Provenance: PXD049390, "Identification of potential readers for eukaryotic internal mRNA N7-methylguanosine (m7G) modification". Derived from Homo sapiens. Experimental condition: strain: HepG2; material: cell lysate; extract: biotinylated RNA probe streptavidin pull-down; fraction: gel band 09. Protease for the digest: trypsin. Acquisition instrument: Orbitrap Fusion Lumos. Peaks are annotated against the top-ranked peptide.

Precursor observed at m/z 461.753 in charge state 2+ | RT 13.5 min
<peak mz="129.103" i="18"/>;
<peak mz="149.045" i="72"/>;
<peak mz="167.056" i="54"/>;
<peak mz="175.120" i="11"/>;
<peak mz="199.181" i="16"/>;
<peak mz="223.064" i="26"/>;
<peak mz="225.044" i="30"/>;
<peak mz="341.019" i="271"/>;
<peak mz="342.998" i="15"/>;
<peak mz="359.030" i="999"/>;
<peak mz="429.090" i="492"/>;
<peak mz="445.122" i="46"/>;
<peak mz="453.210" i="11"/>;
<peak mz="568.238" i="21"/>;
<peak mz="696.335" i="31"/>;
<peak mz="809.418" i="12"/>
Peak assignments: 175.120 -> y1; 453.210 -> y3; 568.238 -> y4; 696.335 -> y5; 809.418 -> y6; 199.181 -> a2
Shortlist:
* ILKDYDR (90%)
Mods: none
Monoisotopic mass: 921.4920 Da
Explained intensity: 5%
Source protein: Centrin-3 (CETN3, O15182)
Order not shown by the fragments: Y5-D6